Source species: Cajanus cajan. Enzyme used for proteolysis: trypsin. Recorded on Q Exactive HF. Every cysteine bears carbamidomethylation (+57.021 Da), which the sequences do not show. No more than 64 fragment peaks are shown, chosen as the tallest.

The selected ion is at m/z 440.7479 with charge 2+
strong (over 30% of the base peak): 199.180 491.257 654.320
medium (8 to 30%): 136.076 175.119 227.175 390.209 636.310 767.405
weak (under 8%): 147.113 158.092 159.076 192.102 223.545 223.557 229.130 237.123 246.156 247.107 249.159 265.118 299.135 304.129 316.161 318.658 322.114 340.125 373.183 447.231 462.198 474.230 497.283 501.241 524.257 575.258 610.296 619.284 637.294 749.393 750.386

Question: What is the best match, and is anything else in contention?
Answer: ILYTGSAR (confidence 0.99)

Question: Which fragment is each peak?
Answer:
y6: 654.32
a2: 199.18
y5: 491.26
y7: 767.41
imm(Y): 136.08
y4: 390.21
y1: 175.12
b2: 227.18
y6-H2O: 636.31
y6-NH3: 637.29
y1-NH3: 158.09
y2-NH3: 229.13
internal YT-CO: 237.12
y4-NH3: 373.18
y7-H2O: 749.39
y5-NH3: 474.23
y2: 246.16
internal YT: 265.12
internal TG: 159.08
y3-NH3: 316.16
internal YT-H2O: 247.11
y6-H2O++: 318.66

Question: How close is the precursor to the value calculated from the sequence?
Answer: That is an error of -0.2 ppm, since the calculated m/z is 440.7480.

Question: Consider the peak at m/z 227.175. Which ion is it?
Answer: For m/z 227.175, the assignment is b2: the first 2 residues (IL), charge 1+.

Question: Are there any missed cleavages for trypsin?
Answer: No missed cleavages.